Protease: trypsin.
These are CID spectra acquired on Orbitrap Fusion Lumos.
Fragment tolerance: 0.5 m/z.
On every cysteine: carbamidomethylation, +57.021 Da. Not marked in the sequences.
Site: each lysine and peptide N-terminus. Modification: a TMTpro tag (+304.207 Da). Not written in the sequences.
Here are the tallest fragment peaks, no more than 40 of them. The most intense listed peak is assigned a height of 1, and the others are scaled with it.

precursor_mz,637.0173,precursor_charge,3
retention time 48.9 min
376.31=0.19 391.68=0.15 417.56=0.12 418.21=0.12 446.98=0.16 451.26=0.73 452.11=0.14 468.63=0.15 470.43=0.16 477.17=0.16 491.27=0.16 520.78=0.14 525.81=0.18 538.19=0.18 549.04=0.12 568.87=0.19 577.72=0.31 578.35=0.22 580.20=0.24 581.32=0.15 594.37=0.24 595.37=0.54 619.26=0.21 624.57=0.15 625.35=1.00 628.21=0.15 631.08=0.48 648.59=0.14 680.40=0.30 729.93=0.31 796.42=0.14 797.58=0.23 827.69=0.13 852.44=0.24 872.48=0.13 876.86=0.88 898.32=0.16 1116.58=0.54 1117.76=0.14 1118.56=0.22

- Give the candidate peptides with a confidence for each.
  1. YVITATNSCGSK - 98%

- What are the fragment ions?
  451.26 = y1+, 538.19 = y2+, 595.37 = y3+, 680.40 = b3+, 852.44 = b5+, 477.17 = b6++, 577.72 = b8++, 729.93 = b11++, 568.87 = b8-H2O++, 631.08 = prec-H2O+++, 452.11 = y1+ M+1

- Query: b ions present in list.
  b3, b5, b6, b8 and b11.

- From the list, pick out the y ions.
  y1, y2 and y3.

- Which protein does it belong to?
  Titin (TTN, Q8WZ42), residues 16101 to 16112.

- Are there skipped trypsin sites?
  No missed sites.